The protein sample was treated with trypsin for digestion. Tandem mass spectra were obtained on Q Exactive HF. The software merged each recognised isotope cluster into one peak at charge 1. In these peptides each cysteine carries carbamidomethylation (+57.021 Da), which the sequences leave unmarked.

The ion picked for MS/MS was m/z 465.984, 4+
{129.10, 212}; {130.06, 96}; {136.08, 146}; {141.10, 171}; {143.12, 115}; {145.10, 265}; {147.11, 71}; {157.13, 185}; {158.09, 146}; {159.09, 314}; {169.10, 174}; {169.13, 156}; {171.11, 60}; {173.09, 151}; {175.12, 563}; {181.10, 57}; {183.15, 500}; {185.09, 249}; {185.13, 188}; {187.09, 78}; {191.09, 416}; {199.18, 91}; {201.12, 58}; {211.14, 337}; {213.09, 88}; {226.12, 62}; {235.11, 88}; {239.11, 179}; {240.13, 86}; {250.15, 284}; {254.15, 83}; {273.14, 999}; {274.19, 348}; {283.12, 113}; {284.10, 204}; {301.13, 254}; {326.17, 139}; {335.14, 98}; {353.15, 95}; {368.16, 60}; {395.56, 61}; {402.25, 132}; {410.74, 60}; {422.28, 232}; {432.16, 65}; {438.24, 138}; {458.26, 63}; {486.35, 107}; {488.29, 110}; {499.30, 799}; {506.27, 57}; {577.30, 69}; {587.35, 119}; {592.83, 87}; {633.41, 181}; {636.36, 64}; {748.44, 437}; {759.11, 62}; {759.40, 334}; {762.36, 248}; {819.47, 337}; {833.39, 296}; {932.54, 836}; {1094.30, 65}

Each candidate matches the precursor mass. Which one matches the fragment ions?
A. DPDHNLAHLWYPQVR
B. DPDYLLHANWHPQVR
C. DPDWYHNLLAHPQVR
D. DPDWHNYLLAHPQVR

C
The matched b and y ions number 6 for A, 7 for B, 10 for C and 8 for D.

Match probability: 0.99
Fragment assignments: 175.12 [y1]; 274.19 [y2]; 402.25 [y3]; 499.30 [y4]; 250.15 [y4^2]; 636.36 [y5]; 410.74 [y7^2]; 592.83 [y10^2]; 395.56 [y10^3]; 213.09 [b2]; 158.09 [y1-17]; 185.09 [a2]; 136.08 [Imm-Y]; 159.09 [Imm-W]